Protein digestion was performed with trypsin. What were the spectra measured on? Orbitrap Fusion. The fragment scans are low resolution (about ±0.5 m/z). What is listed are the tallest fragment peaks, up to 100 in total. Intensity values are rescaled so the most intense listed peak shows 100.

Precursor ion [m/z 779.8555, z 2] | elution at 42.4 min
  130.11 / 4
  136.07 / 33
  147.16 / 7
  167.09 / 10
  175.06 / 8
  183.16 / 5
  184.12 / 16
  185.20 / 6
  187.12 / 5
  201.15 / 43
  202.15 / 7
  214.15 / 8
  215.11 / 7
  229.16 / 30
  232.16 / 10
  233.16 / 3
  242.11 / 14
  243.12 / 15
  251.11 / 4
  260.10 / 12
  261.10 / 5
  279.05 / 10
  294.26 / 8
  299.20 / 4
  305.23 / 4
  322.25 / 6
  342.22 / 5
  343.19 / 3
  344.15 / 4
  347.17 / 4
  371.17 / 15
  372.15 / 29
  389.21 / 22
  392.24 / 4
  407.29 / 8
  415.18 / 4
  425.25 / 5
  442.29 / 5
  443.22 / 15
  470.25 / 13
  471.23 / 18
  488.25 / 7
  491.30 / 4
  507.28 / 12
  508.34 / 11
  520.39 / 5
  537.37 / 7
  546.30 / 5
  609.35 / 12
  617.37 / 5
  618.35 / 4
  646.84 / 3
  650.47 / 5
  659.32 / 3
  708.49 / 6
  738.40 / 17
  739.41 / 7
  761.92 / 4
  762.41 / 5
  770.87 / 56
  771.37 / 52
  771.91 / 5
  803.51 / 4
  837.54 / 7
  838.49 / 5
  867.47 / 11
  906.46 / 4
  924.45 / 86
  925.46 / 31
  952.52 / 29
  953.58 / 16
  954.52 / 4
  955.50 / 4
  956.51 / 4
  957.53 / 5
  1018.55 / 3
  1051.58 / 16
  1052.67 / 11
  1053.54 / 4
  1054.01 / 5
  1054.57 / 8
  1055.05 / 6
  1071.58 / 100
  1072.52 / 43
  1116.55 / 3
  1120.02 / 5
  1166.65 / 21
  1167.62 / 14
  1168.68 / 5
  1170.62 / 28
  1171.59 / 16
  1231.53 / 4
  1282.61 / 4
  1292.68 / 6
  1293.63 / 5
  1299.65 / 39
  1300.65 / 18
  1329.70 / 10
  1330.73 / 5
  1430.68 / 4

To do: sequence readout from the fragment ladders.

The precursor ion at m/z 779.8555 carries charge 2+, so its neutral mass is 1557.696 Da.

y ladder from the C-terminus, baseline water + proton = 19.018:
y1 175.06: +156.04 = R
y2 322.25: +147.19 = F
y3 508.34: +186.09 = W
y4 609.35: +101.01 = T
y5 738.40: +129.05 = E
y6 867.47: +129.07 = E
y7 924.45: +56.98 = G
y8 1071.58: +147.13 = F
y9 1170.62: +99.04 = V
y10 1299.65: +129.03 = E
y11 1430.68: +131.03 = M
Beyond the last y ion, up to the whole peptide (MH+): 128.02 = K/Q

b series, reading in from the N-terminus, initial value a proton (1.007):
b2 260.10: +259.09 = a gap that fits C(+57.02) + V, or K/Q + M (order open)
b3 389.21: +129.11 = E
b4 488.25: +99.04 = V
b? 1051.58: +563.33 = residues left unassigned
From the final b ion to the whole peptide (MH+ minus water): 489.11 = residues left unassigned

The matching peptide is QMEVFGEETWFR; 1557.692 Da is its calculated mass. Telling K from Q takes more than these masses.

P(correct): 0.99
Explained peaks: 175.06 -> y(1), 322.25 -> y(2), 508.34 -> y(3), 609.35 -> y(4), 738.40 -> y(5), 867.47 -> y(6), 924.45 -> y(7), 1071.58 -> y(8), 1170.62 -> y(9), 1299.65 -> y(10), 650.47 -> y(10)²⁺, 1430.68 -> y(11), 260.10 -> b(2), 389.21 -> b(3), 488.25 -> b(4), 1051.58 -> b(9), 305.23 -> y(2)-NH3, 491.30 -> y(3)-NH3, 906.46 -> y(7)-H2O, 1054.57 -> y(8)-NH3, 1282.61 -> y(10)-NH3, 242.11 -> b(2)-H2O, 243.12 -> b(2)-NH3, 371.17 -> b(3)-H2O, 372.15 -> b(3)-NH3, 470.25 -> b(4)-H2O, 471.23 -> b(4)-NH3, 617.37 -> b(5)-H2O, 803.51 -> b(7)-H2O, 232.16 -> a(2), 770.87 -> parent-H2O²⁺, 739.41 -> y(5)+i, 925.46 -> y(7)+i, 1052.67 -> b(9)+i, 1072.52 -> y(8)+i, 1171.59 -> y(9)+i, 1300.65 -> y(10)+i